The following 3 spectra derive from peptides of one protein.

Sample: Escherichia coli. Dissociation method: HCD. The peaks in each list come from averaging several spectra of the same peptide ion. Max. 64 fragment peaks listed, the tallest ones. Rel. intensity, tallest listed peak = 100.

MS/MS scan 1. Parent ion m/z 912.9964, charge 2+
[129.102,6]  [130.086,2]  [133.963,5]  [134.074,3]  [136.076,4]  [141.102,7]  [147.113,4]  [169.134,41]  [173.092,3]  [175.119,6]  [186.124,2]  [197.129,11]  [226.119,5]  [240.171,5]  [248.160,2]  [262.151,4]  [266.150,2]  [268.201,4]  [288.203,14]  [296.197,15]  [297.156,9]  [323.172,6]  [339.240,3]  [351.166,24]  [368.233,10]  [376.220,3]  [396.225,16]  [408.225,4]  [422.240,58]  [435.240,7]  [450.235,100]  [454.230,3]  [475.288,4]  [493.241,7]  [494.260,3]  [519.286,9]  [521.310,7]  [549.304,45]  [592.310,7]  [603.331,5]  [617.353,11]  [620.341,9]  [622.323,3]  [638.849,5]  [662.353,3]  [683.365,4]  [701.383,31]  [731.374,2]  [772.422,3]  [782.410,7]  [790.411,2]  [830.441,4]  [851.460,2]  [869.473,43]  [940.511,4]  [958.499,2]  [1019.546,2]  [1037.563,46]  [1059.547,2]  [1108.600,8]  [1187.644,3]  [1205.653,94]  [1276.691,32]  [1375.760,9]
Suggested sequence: E[-18.0106]AAPVVAPAPAPAPEVQTK (confident)
Peaks accounted for: 450.235 -> b5+, 1205.653 -> y12+, 422.240 -> a5+, 1037.563 -> y10+, 549.304 -> b6+, 869.473 -> y8+, 169.134 -> int. PV-CO, 1276.691 -> y13+, 701.383 -> y6+, 351.166 -> b4+, 296.197 -> int. PVV, 197.129 -> int. PV, 519.286 -> y10++, 620.341 -> b7+, 1375.760 -> y14+, 1108.600 -> y11+, 521.310 -> a6+, 129.102 -> y1-H2O+, 323.172 -> a4+, 638.849 -> y13++, 226.119 -> a3+, 603.331 -> y12++, 475.288 -> y4+, 147.113 -> y1+, 940.511 -> y9+, 454.230 -> int. PEVQ, 494.260 -> int. PAPEV, 1187.644 -> y12-H2O+, 376.220 -> y3+, 622.323 -> int. PAPEVQ, 772.422 -> y7+, 266.150 -> int. PAP, 248.160 -> y2+, 851.460 -> y8-H2O+, 1019.546 -> y10-H2O+, 130.086 -> y1-NH3+

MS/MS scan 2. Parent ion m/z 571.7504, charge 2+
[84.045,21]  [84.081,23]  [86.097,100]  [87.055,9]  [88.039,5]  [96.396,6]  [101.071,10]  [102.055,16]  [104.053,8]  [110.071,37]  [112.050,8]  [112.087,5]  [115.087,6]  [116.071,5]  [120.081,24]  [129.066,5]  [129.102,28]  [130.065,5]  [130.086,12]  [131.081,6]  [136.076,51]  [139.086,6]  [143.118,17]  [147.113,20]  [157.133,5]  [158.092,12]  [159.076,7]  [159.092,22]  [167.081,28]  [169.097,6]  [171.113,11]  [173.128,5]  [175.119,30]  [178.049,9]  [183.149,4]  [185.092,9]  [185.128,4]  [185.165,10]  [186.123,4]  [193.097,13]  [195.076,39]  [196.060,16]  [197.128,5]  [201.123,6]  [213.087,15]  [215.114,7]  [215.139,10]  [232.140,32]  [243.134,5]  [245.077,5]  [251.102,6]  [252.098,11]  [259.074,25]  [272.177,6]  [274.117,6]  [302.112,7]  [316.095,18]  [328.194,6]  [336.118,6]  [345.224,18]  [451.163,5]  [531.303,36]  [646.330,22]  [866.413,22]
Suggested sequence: EM[+15.9949]GYDWLGR (confident)
Peaks accounted for: 86.097 -> immonium L/I, 136.076 -> immonium Y, 531.303 -> y4+, 232.140 -> y2+, 175.119 -> y1+, 259.074 -> b2-H2O+, 866.413 -> y7+, 159.092 -> immonium W, 646.330 -> y5+, 84.045 -> immonium E-H2O, 345.224 -> y3+, 316.095 -> b3-H2O+, 143.118 -> int. LG-CO, 102.055 -> a1+, 213.087 -> b2-CH4SO+, 158.092 -> y1-NH3+, 171.113 -> int. LG, 104.053 -> immonium M, 215.114 -> y2-NH3+, 302.112 -> int. DW, 328.194 -> y3-NH3+, 336.118 -> int. GYD, 274.117 -> int. DW-CO, 112.087 -> immonium R-NH3, 88.039 -> immonium D

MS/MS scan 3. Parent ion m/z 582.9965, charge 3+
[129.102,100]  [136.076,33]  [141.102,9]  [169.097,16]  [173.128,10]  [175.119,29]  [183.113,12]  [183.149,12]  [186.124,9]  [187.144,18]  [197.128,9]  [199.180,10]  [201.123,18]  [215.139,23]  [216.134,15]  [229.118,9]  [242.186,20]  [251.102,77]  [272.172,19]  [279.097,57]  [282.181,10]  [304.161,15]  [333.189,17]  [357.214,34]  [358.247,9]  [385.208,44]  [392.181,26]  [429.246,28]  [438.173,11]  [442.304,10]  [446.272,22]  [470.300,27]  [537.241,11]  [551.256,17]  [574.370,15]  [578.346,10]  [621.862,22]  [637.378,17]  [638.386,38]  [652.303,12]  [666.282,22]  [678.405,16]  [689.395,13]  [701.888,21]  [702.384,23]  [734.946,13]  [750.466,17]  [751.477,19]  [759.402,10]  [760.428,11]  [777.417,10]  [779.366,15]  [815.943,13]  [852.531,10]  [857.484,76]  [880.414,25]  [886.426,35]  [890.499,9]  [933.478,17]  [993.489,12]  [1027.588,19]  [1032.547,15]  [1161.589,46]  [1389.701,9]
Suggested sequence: DYLISKGIPADKISAR (confident)
Peaks accounted for: 251.102 -> a2+, 857.484 -> y8+, 279.097 -> b2+, 357.214 -> int. DKI, 136.076 -> immonium Y, 175.119 -> y1+, 429.246 -> y8++, 392.181 -> b3+, 702.384 -> b6-H2O+, 446.272 -> y4+, 621.862 -> y12++, 1027.588 -> y10+, 333.189 -> y3+, 678.405 -> y13++, 574.370 -> y5+, 689.395 -> y6+, 734.946 -> y14++, 760.428 -> y7+, 442.304 -> int. LISK, 578.346 -> y11++, 759.402 -> b7-H2O+, 282.181 -> int. IPA, 777.417 -> b7+, 890.499 -> b8+

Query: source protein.
Outer membrane protein A (ompA, P0A910).

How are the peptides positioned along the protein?
EMGYDWLGR (73-81), EAAPVVAPAPAPAPEVQTK (195-213), DYLISKGIPADKISAR (283-298).

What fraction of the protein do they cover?
The covered part amounts to 44 of 346 residues (13%).